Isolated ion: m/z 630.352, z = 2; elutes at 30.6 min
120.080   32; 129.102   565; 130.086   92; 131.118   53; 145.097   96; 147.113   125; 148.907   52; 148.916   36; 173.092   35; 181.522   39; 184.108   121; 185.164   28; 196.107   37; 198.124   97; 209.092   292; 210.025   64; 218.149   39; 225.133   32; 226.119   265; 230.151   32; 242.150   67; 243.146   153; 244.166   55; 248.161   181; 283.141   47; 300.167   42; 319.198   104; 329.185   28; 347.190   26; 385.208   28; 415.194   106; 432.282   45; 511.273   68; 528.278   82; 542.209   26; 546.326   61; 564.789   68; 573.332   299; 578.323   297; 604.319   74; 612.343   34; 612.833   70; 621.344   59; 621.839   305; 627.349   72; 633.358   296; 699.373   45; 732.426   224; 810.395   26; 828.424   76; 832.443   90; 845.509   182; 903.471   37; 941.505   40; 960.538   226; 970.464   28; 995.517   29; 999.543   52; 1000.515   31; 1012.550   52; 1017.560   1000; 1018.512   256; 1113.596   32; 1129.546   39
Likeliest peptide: NKGDLVSNLATK
Est. probability: 0.99
Formula: C53H94N16O19
Monoisotopic mass: 1258.6881 Da
Bond coverage: 11 of 11
Protein: Inactive ATP-dependent zinc metalloprotease FTSHI 4 (KIW84_051984, A0A9D4WMH4)
Location: 679-690
Protein's organism: Pisum sativum
Measured neutral mass: 1258.689 Da
Stretches of unproven order: none
Explained peaks: 1017.560 [y10]; 129.102 [y1-18]; 621.839 [precursor-17(2+)]; 573.332 [y11(2+)]; 633.358 [y6]; 226.119 [b2-17]; 960.538 [y9]; 732.426 [y7]; 845.509 [y8]; 248.161 [y2]; 243.146 [b2]; 147.113 [y1]; 415.194 [b4]; 319.198 [y3]; 145.097 [int AT-28]; 130.086 [y1-17]; 528.278 [b5]; 828.424 [b8]; 627.349 [b6]; 546.326 [y5]; 621.344 [precursor-18(2+)]; 1012.550 [b10]; 999.543 [y10-18]; 283.141 [b3-17]; 432.282 [y4]; 300.167 [b3]; 941.505 [b9]; 173.092 [int AT]; 230.151 [y2-18]; 1113.596 [b11]; 225.133 [b2-18]; 995.517 [b10-17]; 385.208 [int GDLV]

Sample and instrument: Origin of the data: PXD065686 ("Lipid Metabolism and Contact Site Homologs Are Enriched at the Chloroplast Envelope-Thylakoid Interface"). The sample derives from Lathyrus oleraceus. The sample: material: chloroplast membrane fraction; extract: sucrose gradient membrane fraction, in-gel tryptic digest. Proteolysis was carried out with trypsin. For these measurements the instrument was Orbitrap Eclipse.